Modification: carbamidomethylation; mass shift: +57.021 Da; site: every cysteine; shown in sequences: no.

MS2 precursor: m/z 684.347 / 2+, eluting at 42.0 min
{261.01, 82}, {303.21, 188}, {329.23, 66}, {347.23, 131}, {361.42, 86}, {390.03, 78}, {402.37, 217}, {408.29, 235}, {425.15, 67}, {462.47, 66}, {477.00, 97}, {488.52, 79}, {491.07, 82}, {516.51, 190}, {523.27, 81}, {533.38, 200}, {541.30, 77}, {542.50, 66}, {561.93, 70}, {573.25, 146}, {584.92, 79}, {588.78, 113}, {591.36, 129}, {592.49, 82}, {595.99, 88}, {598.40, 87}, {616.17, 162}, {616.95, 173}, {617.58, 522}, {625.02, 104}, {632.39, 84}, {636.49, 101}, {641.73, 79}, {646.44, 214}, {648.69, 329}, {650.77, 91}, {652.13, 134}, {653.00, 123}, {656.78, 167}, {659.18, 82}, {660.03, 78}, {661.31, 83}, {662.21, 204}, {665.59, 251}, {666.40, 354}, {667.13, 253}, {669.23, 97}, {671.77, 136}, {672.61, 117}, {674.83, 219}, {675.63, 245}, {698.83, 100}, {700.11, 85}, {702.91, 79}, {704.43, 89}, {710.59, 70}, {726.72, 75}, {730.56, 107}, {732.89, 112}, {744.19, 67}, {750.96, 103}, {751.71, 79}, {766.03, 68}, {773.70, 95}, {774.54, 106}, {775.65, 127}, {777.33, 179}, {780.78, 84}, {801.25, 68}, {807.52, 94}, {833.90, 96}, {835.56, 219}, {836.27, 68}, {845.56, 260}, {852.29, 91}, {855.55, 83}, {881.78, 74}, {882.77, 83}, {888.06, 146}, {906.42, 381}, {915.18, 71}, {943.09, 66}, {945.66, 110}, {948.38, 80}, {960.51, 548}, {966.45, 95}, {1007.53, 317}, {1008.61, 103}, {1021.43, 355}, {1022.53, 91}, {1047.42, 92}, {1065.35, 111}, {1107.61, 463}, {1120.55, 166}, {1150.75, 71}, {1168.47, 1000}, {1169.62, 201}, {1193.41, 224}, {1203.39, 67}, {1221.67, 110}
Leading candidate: AKFDEMIGDLTK - almost certain
PTMs: none; Bond coverage: 10 of 11; Neutral mass: 1366.679 Da
Ion assignments:
361.42  y3
533.38  y5
646.44  y6
777.33  y7
906.42  y8
1021.43  y9
1168.47  y10
584.92  y10++
648.69  y11++
347.23  b3
462.47  b4
591.36  b5
835.56  b7
1007.53  b9
1120.55  b10
1221.67  b11
1150.75  y10-H2O
329.23  b3-H2O
573.25  b5-H2O
675.63  precursor-H2O++
1008.61  b9 M+1
1022.53  y9 M+1
1169.62  y10 M+1

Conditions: Conditions of this sample: organism: Thraustochytrium sp; strain: ATCC 26185; material: cells; treatment: NaCl 0 g/L. The protein sample was treated with trypsin for digestion. Fragmentation by CID. Expect fragment mass errors of up to 0.5 m/z.